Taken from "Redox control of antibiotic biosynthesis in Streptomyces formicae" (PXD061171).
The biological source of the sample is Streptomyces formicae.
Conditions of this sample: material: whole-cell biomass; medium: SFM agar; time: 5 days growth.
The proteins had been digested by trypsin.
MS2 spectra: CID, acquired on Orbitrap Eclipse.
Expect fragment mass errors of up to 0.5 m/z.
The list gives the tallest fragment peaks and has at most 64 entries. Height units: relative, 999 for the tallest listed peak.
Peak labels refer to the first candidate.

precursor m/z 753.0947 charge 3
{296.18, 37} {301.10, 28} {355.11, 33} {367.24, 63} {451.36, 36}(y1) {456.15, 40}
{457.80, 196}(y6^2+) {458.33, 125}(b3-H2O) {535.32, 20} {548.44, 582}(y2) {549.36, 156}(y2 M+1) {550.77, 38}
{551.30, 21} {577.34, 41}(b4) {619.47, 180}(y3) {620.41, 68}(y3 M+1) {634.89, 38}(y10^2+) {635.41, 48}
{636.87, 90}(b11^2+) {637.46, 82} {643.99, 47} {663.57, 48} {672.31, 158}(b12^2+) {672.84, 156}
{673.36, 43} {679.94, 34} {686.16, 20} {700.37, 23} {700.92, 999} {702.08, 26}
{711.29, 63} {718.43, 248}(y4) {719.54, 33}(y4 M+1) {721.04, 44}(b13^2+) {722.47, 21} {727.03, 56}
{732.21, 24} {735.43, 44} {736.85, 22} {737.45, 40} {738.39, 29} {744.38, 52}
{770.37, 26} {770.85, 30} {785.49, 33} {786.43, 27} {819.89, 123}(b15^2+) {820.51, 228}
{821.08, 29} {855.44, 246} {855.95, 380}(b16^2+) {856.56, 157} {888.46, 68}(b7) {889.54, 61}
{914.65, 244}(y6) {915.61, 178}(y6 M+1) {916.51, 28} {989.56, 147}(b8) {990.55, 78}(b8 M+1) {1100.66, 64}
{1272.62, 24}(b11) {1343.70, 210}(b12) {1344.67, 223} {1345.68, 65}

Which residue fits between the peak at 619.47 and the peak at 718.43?
The match is valine (V): gap 98.96, residue mass 99.07.

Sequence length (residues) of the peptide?
The peptide is 18 residues long.

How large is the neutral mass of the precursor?
It comes to 2256.262 Da, via (m/z − 1.00728) × 3.

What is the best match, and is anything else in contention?
[TMTpro]-GGGTPDVTPDAAPVVAPK[TMTpro]
Confidence: firm
Competing matches: none in contention

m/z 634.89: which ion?
m/z 634.89 is assigned as y10^2+, that is, the last 10 residues (PDAAPVVAPK), charge 2+.

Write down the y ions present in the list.
y1, y2, y3, y4, y6 and y10.